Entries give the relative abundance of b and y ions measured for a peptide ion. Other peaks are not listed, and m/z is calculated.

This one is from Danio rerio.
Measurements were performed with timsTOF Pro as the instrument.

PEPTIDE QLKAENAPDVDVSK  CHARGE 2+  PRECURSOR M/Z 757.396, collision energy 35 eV
234.145 54 y_2+
242.150 37 b_2+
333.213 13 y_3+
370.245 75 b_3+
441.282 54 b_4+
448.240 60 y_4+
547.309 54 y_5+
570.325 15 b_5+
662.336 34 y_6+
684.367 36 b_6+
755.405 31 b_7+
759.388 100 y_7+
830.425 13 y_8+
852.457 16 b_8+
944.468 58 y_9+
1066.553 40 b_10+
1073.511 60 y_10+
1144.548 33 y_11+
1181.580 51 b_11+
1280.648 19 b_12+

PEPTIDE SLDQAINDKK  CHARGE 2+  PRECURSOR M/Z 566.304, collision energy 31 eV
275.208 59 y_2+
316.150 14 b_3+
390.235 56 y_3+
444.209 78 b_4+
504.278 71 y_4+
515.246 38 b_5+
617.362 97 y_5+
628.330 35 b_6+
688.399 70 y_6+
816.457 59 y_7+
857.400 67 b_8+
931.484 100 y_8+

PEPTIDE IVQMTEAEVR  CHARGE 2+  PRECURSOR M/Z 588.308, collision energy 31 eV
213.160 43 b_2+
274.187 31 y_2+
341.218 60 b_3+
403.230 30 y_3+
472.259 51 b_4+
474.267 49 y_4+
603.310 27 y_5+
704.357 100 y_6+
835.398 77 y_7+
963.456 37 y_8+
1062.525 92 y_9+

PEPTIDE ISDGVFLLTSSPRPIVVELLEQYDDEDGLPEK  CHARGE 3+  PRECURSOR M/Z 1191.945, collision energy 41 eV
316.150 10 b_3+
373.208 100 y_3+
472.240 12 b_5+
486.292 9 y_4+
543.314 32 y_5+
619.309 12 b_6+
658.341 11 y_6+
732.393 10 b_7+
787.383 20 y_7+
792.443 20 b_15++
832.388 29 y_14++
841.977 12 b_16++
845.477 29 b_8+
891.512 27 b_17++
902.410 9 y_8+
946.444 15 y_16++
956.033 38 b_18++
1012.575 13 b_19++
1017.437 10 y_9+
1033.556 10 b_10+
1069.117 11 b_20++
1120.589 13 b_11+
1133.638 17 b_21++
1180.500 27 y_10+
1197.668 12 b_22++
1227.624 29 y_21++
1308.559 6 y_11+
1336.713 25 b_24++
1365.179 22 y_24++
1601.314 10 b_29++
1601.332 16 y_28++

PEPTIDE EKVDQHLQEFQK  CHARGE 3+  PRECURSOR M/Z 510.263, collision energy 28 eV
258.145 23 b_2+
275.171 40 y_2+
340.174 32 y_5++
357.213 10 b_3+
369.182 90 b_6++
422.240 41 y_3+
425.725 60 b_7++
465.246 42 y_7++
472.240 21 b_4+
489.754 43 b_8++
529.275 48 y_8++
551.282 55 y_4+
554.275 47 b_9++
586.788 100 y_9++
600.299 10 b_5+
627.809 73 b_10++
636.323 37 y_10++
679.341 38 y_5+
700.370 18 y_11++
737.358 9 b_6+
792.425 56 y_6+
850.442 19 b_7+
929.484 9 y_7+
978.500 20 b_8+
1172.569 9 y_9+

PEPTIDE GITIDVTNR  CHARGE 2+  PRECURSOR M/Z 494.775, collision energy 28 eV
272.160 21 b_3+
289.162 5 y_2+
390.210 34 y_3+
489.278 74 y_4+
604.305 100 y_5+
700.388 13 b_7+
717.389 27 y_6+
818.437 43 y_7+